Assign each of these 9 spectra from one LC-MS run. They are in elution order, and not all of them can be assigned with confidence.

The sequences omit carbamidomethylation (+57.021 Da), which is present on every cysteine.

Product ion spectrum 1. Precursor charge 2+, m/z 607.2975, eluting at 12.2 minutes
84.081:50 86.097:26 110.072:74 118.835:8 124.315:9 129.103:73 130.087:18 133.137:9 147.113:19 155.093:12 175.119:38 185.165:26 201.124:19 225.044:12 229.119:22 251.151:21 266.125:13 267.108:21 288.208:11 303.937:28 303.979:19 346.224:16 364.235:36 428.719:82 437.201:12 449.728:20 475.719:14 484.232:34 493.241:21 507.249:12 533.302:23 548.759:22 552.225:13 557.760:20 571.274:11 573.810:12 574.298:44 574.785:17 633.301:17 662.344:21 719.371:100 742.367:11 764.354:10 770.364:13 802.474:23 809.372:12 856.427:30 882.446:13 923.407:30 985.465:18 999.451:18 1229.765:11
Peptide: VEEHGESSALR
Certainty: 90%
Next best: none in contention
Formula: C49H80N16O20; Monoisotopic mass: 1212.5735 Da; Error: +5.7 ppm; Share of listed intensity explained: 46%; From protein: Obscurin (Obscn, A2AAJ9)
Labelled peaks: 175.12 is y_1; 288.21 is y_2; 533.30 is y_5; 662.34 is y_6; 719.37 is y_7; 856.43 is y_8; 428.72 is y_8++; 985.47 is y_9; 493.24 is y_9++; 557.76 is y_10++; 229.12 is b_2; 484.23 is y_9-H2O++; 548.76 is y_10-H2O++; 201.12 is a_2; 267.11 is int. EH; 86.10 is imm L/I; 110.07 is imm H

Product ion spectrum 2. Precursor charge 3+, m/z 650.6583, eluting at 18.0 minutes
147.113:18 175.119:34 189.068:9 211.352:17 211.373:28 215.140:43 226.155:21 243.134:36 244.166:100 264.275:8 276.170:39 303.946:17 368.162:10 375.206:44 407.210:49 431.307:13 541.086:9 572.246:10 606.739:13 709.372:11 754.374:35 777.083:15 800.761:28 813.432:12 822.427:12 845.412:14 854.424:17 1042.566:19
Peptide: unassigned

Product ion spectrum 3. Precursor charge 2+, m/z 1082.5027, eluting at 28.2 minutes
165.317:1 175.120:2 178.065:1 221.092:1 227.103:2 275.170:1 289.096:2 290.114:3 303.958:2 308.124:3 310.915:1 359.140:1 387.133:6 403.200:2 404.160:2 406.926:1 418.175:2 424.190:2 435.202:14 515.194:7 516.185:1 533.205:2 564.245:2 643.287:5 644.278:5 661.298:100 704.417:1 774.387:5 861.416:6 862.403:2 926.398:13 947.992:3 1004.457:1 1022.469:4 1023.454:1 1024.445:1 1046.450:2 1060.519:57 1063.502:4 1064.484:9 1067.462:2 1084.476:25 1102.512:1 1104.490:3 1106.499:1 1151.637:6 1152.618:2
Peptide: none found

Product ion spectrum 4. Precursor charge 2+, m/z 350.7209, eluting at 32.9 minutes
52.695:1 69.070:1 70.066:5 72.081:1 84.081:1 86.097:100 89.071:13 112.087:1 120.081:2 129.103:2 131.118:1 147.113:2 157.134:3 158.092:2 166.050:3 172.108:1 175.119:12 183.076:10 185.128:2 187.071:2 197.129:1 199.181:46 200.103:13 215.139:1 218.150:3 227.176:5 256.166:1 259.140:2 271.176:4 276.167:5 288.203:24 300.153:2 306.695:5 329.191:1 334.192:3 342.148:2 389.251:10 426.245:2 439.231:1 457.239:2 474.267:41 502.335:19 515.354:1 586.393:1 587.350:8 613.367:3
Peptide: no reliable match

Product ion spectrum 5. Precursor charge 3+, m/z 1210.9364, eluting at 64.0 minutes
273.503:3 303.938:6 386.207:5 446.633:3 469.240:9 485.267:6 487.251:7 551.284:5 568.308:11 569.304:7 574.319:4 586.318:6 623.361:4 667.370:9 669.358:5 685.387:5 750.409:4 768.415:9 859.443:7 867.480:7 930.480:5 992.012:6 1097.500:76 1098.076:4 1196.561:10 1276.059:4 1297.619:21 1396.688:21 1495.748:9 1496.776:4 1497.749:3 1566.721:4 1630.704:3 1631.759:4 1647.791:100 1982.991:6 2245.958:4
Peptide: no reliable match

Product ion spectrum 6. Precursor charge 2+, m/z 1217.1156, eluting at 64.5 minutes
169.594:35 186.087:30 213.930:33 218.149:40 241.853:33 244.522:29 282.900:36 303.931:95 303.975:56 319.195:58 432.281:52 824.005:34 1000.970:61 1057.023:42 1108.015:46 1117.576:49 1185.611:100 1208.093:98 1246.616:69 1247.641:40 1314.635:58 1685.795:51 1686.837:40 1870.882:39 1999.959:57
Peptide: none found
Seems to contain ions of: IKELTERAEDEEEINAELTAK (2+), giving 218.15 is y_2; 319.20 is y_3; 432.28 is y_4; 1117.58 is y_10; 1185.61 is b_10; 1246.62 is y_11

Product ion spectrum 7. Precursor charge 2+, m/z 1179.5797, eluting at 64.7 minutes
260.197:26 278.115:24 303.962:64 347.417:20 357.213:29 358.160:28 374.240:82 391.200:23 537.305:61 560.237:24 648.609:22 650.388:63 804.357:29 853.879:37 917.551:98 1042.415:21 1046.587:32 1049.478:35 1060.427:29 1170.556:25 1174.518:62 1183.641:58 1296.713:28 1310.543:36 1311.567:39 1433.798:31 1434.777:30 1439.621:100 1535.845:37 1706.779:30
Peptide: IEDMAMMTHLHEP(+15.99)GVLYNLK
Certainty: 70%
Next best: IEDMAMM(+15.99)THLHEPGVLYNLK (5%); another sequence or form (25%)
The peaks do not settle the modification site.
Labelled peaks, taking the likeliest candidate: 260.20 is y_2; 374.24 is y_3; 537.31 is y_4; 650.39 is y_5; 358.16 is b_3; 560.24 is b_5; 1060.43 is b_9; 1439.62 is b_12; 357.21 is y_3-NH3; 1042.42 is b_9-H2O; 1170.56 is parent-H2O++; 278.12 is int. YN; 391.20 is int. LYN

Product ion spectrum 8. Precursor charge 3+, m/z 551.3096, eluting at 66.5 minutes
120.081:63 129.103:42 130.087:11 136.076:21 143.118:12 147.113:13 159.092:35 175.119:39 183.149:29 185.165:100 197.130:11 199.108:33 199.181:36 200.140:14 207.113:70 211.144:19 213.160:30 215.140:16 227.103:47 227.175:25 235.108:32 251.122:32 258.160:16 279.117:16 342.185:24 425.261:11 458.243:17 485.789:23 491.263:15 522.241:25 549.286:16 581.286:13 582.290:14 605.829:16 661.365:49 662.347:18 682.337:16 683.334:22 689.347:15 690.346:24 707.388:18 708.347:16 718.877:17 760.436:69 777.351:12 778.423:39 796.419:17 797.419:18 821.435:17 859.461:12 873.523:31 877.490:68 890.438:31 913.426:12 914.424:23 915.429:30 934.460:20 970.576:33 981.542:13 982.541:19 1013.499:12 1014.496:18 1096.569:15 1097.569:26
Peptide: unidentified

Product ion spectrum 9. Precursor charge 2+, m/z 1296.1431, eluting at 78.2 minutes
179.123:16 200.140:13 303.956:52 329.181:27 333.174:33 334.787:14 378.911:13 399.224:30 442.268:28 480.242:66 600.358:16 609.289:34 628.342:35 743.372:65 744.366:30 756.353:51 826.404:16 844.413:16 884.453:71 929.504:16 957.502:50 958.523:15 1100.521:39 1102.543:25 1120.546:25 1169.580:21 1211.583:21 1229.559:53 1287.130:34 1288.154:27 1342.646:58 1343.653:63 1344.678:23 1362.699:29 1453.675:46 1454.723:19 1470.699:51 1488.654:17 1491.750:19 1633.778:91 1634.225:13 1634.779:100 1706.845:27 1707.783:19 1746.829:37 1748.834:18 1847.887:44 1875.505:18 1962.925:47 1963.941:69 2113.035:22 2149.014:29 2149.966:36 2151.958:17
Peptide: unknown

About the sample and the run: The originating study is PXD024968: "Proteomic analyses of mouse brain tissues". The sample is from Mus musculus. Protease: trypsin. Instrument: Q Exactive HF, HCD.